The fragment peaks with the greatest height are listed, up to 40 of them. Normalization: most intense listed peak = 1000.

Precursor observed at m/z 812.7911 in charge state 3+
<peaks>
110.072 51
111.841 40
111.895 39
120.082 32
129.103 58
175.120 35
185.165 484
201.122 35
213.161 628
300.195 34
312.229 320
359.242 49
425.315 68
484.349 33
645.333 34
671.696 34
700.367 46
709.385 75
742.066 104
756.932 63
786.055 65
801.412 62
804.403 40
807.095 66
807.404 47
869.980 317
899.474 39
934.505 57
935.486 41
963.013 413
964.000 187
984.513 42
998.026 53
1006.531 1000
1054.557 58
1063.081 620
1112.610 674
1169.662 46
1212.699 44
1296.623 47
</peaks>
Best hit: VIVLSGEPEVRGTGKLTPEDIAR (secure, 99%)
Elemental formula: C106H182N30O35; Explained intensity: 80%; Source protein: 2Fe-2S ferredoxin-type iron-sulfur binding domain protein (DEACI_1302, A0A8S0WPD4); Protein's organism: Acididesulfobacillus acetoxydans; Precursor neutral mass: 2435.351 Da; Order not shown by the fragments: V1-I2, P8-E9, V10-L16, P18-D20, I21-A22
Identified fragments: {"y1": 175.120, "a2": 185.165, "int. LS": 201.122, "b2": 213.161, "int. VLS": 300.195, "b3": 312.229, "y3": 359.242, "b4": 425.315, "y6": 700.367, "y14++": 756.932, "y7": 801.412, "y16++": 869.980, "y17++": 934.505, "y18++": 963.013, "y19++": 1006.531, "y20-NH3++": 1054.557, "y20++": 1063.081, "y21++": 1112.610}

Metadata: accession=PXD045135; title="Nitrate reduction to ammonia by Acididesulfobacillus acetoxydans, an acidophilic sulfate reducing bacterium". Taxonomy: Acididesulfobacillus acetoxydans. Experimental condition: strain: DSM 29876; material: cells; medium: anoxic basal medium with glycerol and yeast extract; time: mid-exponential phase; treatment: nitrate as electron acceptor (20 mM nitrate). Digested with trypsin. Instrument: Orbitrap Exploris 480; fragmentation: HCD.